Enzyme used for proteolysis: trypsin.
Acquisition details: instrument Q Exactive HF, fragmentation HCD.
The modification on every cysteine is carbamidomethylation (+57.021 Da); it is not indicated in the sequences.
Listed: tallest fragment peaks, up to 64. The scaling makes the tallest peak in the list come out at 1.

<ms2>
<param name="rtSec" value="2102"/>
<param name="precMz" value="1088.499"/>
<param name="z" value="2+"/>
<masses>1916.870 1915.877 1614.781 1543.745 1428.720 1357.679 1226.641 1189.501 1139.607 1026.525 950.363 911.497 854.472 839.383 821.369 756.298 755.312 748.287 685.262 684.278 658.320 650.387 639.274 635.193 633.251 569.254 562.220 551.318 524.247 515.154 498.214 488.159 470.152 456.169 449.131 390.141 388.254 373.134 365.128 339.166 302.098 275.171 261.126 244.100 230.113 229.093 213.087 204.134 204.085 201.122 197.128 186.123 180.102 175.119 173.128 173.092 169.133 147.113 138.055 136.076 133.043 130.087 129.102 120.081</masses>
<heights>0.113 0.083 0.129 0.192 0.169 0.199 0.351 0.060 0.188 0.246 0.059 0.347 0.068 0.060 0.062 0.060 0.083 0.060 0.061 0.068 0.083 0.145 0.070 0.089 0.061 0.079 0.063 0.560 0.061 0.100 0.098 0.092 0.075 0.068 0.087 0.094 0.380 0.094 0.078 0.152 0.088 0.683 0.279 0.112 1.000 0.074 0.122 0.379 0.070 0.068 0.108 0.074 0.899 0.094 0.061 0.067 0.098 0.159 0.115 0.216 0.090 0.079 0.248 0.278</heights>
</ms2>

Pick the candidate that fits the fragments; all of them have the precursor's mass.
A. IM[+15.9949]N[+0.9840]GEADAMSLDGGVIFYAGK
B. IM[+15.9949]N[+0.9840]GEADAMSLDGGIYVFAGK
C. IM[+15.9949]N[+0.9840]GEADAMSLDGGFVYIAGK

C, peptide IM[+15.9949]N[+0.9840]GEADAMSLDGGFVYIAGK. b and y ions matched to peaks: 18 for A, 18 for B and 21 for C.

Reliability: 0.95
Annotated peaks: 275.171 y3 | 551.318 y5 | 388.254 y4 | 204.134 y2 | 1226.641 y12 | 911.497 y9 | 261.126 b2 | 120.081 imm. F | 129.102 y1-18 | 1026.525 y10 | 136.076 imm. Y | 1357.679 y13 | 1543.745 y15 | 1139.607 y11 | 1428.720 y14 | 147.113 y1 | 650.387 y6 | 1614.781 y16 | 1916.870 y19 M+1 | 197.128 b2-64 | 373.134 internal-N[+0.9840]GEA | 302.098 internal-N[+0.9840]GE | 449.131 internal-M[+15.9949]N[+0.9840]GE | 1915.877 y19 | 569.254 b6-64 | 130.087 y1-17 | 186.123 y2-18 | 201.122 internal-SL | 854.472 y8 | 562.220 b5 | 173.128 internal-SL-28 | 633.251 b6 | 748.287 b7 | 950.363 b9